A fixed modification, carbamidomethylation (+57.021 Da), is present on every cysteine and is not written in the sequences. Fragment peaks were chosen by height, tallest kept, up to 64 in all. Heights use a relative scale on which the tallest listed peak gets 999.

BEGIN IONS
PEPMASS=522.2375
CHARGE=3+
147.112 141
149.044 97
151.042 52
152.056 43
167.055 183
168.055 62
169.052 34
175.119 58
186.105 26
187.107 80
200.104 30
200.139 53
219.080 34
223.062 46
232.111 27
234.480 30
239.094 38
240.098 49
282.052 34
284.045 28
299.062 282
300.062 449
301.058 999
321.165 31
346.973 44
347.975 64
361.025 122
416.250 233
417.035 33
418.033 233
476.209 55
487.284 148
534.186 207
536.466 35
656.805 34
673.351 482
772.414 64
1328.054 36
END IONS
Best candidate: M[Oxidation]ADEAVCVGEAPTAK [near certain]
Modified residues: oxidation on M1
Molecular formula: C63H105N17O25S2
Precursor error: -0.1 ppm
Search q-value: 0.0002
Protein: Propionyl-CoA carboxylase alpha chain, mitochondrial (pcca-1, Q19842)
Residues: 91-105
Protein's organism: Caenorhabditis elegans
Observed mass: 1563.691 Da
Residues whose order the peaks leave open: M1-A2, D3-A5, V6-C7, G9-E10, P12-A14
Assigned peaks:
y1	147.11
y4	416.25
y5	487.28
y7	673.35
y8	772.41
b2	219.08
b5	534.19
y2-H2O	200.14

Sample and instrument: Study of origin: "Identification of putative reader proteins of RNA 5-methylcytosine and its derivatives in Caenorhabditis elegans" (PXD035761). Origin (species): Caenorhabditis elegans. The protease used was trypsin. Acquisition instrument: Q Exactive. These are deconvoluted peaks, so an ion of higher charge, the precursor included, can appear at its 1+ m/z.